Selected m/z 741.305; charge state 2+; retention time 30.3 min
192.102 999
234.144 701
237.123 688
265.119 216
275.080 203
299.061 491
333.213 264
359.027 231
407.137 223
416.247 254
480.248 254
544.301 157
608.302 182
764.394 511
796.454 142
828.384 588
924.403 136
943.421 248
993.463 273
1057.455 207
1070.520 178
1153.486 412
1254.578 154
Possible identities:
- YTC[+57.0215]NDGYQM[+15.9949]VSK (99%)
Backbone bonds with an ion: 8 of 11 | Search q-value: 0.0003 | From protein: Complement factor H (cfhl5, A0ABM3CBB4) | Residues: 130-141 | Order not shown by the fragments: Y1-T2, G6-Y7, S11-K12
Matched peaks:
192.102 999 ?
234.144 701 y2
237.123 688 a2
265.119 216 b2
275.080 203 int. C[+57.0215]N
299.061 491 ?
333.213 264 y3
359.027 231 ?
407.137 223 b3-H2O
416.247 254 y4-CH4SO
480.248 254 y4
544.301 157 ?
608.302 182 y5
764.394 511 y7-CH4SO
796.454 142 ?
828.384 588 y7
924.403 136 ?
943.421 248 y8
993.463 273 y9-CH4SO
1057.455 207 y9
1070.520 178 ?
1153.486 412 y10-CH4SO
1254.578 154 ?

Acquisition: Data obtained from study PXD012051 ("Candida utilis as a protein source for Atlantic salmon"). Source organism: Salmo salar. The sample: material: blood plasma. Proteins were proteolysed with trypsin. Instrument = Q Exactive.